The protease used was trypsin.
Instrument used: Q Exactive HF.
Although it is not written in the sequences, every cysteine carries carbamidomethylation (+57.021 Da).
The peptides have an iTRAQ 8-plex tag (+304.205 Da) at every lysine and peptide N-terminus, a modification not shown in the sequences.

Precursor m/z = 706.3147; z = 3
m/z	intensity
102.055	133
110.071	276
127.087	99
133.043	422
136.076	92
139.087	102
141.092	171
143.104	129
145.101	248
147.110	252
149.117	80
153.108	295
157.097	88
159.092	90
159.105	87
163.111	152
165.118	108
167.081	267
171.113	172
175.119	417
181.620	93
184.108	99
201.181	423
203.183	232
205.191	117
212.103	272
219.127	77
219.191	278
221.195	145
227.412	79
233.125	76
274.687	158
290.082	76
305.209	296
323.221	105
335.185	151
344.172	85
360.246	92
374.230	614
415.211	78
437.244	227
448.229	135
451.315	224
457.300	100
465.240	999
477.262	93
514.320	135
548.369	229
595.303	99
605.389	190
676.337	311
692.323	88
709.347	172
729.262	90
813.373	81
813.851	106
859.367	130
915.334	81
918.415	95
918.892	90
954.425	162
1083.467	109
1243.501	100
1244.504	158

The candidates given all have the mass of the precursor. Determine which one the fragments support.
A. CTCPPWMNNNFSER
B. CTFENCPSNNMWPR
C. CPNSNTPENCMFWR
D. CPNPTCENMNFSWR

D, sequence CPNPTCENMNFSWR. Match counts for b and y ions: 2 for A, 2 for B, 3 for C and 9 for D.

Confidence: 99%
Annotation:
* 465.240 = b1
* 133.043 = imm C(cam)
* 175.119 = y1
* 676.337 = b3
* 437.244 = a1
* 709.347 = y5
* 954.425 = y7
* 448.229 = y3
* 102.055 = imm E
* 1083.467 = y8
* 1243.501 = y9
* 595.303 = y4
* 159.092 = imm W
* 692.323 = y5-NH3
* 344.172 = y2-NH3